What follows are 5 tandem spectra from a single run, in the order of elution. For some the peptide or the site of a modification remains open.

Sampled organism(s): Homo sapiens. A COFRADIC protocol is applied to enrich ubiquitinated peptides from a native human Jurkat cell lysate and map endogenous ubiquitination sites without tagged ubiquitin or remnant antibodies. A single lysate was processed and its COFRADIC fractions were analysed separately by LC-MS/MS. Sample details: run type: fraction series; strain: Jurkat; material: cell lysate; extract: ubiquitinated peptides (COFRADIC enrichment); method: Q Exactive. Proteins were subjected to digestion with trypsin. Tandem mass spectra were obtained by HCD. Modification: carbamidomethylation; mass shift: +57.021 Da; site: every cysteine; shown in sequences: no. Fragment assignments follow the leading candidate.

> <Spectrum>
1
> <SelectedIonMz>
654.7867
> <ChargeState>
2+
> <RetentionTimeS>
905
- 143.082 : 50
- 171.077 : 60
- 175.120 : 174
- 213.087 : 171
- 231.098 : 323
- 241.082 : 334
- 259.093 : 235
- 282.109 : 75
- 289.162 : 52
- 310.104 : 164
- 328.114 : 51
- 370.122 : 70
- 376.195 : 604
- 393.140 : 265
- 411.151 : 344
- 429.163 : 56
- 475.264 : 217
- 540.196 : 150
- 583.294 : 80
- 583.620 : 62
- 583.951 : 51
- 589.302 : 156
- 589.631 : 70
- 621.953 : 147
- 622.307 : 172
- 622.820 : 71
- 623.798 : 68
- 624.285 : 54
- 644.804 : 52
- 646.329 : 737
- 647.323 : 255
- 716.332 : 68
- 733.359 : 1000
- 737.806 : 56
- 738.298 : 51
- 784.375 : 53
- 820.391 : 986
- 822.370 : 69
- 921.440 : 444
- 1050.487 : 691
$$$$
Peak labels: {"175.120": "y1 +R", "289.162": "y2 +N", "376.195": "y3 +S", "475.264": "y4 +V", "589.302": "y5 +N", "646.329": "y6 +G", "733.359": "y7 +S", "820.391": "y8 +S", "921.440": "y9 +T", "1050.487": "y10 +E", "259.093": "b2 +(ac)-ES", "716.332": "y7-NH3", "241.082": "b2-H2O", "370.122": "b3-H2O", "231.098": "a2"}
Potential peptides: {"(ac)-ESETSSGNVSNR": "moderate, 70%", "(ac)-EESTSSGNVSNR": "very low, 5%"}

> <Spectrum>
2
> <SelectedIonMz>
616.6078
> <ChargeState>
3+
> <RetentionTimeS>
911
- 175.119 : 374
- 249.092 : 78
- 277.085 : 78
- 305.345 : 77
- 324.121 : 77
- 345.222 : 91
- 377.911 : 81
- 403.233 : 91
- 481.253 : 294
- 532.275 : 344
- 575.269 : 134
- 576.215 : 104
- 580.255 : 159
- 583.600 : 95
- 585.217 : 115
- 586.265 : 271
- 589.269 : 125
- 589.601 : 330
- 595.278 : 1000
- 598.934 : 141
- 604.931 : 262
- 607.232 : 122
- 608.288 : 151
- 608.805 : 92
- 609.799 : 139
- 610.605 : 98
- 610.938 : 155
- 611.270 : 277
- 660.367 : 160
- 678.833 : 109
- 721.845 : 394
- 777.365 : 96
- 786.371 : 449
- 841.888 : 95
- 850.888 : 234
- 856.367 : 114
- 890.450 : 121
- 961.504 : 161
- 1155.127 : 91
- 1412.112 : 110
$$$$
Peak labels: {"175.119": "y1 +R", "403.233": "y3 +VE", "532.275": "y4 +E", "660.367": "y5 +K", "890.450": "y7 +TE", "961.504": "y8 +A", "481.253": "y8++", "609.799": "y10++ +QE", "721.845": "y12++ +SH", "786.371": "y13++ +E", "850.888": "y14++ +E", "277.085": "b2 +M(ox)E", "777.365": "y13-H2O++", "841.888": "y14-H2O++", "249.092": "a2", "595.278": "p-CH4SO+++", "610.605": "p-H2O+++", "610.938": "p-NH3+++", "611.270": "p-NH3+++ 13C"}
Potential peptides: {"M(ox)EESHQEATEKEVER": "very high, 99%"}
Bond coverage: 10 of 14

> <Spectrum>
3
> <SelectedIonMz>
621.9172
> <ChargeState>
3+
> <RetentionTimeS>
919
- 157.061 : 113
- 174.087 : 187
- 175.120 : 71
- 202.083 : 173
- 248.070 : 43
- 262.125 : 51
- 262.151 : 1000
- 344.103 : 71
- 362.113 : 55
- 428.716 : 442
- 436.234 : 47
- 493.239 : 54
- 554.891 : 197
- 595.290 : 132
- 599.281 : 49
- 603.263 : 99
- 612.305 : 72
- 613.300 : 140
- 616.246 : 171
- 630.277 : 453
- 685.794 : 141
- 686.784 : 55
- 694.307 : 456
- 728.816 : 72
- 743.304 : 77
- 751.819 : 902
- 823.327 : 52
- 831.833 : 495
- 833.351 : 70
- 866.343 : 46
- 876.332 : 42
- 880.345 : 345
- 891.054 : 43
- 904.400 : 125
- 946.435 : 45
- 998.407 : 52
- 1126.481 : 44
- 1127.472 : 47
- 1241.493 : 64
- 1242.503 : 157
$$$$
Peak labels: {"175.120": "y1 +R", "262.151": "y2 +S", "428.716": "y7++", "493.239": "y8++ +E", "630.277": "y10++ +CN", "694.307": "y11++ +Q", "751.819": "y12++ +N(deam)", "831.833": "y13++ +C", "554.891": "y13+++", "202.083": "b2 +NS", "362.113": "b3 +C", "685.794": "y11-NH3++", "743.304": "y12-NH3++", "823.327": "y13-NH3++", "866.343": "y14-H2O++", "344.103": "b3-H2O", "174.087": "a2", "616.246": "p-NH3+++", "248.070": "internal SC"}
Potential peptides: {"NSCN(deam)QCNEPRPEDSR": "high, 95%"}
Bond coverage: 8 of 14

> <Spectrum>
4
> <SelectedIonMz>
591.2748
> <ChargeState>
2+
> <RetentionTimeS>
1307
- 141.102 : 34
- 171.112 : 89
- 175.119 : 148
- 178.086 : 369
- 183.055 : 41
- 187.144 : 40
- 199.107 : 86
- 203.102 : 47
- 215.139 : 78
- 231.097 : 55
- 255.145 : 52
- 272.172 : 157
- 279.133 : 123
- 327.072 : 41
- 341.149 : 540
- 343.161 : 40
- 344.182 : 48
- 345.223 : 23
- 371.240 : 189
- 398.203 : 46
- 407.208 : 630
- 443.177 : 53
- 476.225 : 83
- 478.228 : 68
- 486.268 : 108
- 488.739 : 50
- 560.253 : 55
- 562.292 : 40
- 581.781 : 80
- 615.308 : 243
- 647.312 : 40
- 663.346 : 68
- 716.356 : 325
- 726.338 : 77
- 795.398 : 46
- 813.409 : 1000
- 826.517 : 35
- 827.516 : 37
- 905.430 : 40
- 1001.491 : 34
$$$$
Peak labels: {"175.119": "y1 +R", "272.172": "y2 +P", "371.240": "y3 +V", "486.268": "y4 +D", "615.308": "y5 +E", "716.356": "y6 +T", "813.409": "y7 +P", "407.208": "y7++", "488.739": "y8++ +Y", "255.145": "y2-NH3", "795.398": "y7-H2O", "398.203": "y7-H2O++", "178.086": "a1", "341.149": "a2", "171.112": "internal PT-CO", "199.107": "internal PT", "203.102": "internal TE-CO", "231.097": "internal TE", "443.177": "internal PTED"}
Potential peptides: {"(ac)-YYPTEDVPR": "very high, 99%"}
Bond coverage: 8 of 8

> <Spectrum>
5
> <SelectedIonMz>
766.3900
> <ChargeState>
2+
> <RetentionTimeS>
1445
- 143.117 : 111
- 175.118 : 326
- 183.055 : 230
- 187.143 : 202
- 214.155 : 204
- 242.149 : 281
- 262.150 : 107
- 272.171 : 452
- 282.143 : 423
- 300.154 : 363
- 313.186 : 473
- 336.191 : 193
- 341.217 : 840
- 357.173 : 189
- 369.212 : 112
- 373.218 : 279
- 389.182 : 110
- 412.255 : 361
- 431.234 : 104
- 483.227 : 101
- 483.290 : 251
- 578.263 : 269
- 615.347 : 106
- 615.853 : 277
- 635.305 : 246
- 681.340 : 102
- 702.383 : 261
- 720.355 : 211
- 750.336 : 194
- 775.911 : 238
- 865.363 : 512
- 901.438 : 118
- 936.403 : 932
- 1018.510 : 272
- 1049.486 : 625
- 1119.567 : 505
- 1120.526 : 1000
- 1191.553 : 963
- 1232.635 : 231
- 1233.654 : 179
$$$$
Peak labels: {"175.118": "y1 +R", "272.171": "y2 +P", "373.218": "y3 +T", "635.305": "y5 +FD", "750.336": "y6 +D", "865.363": "y7 +D", "936.403": "y8 +A", "1049.486": "y9 +L", "1120.526": "y10 +A", "1191.553": "y11 +A", "341.217": "b3 +(ac)-AVK", "412.255": "b4 +A", "483.290": "b5 +A", "300.154": "internal LAD"}
Potential peptides: {"(ac)-AVKAALADDFDTPR": "very high, 98%"}
Bond coverage: 10 of 13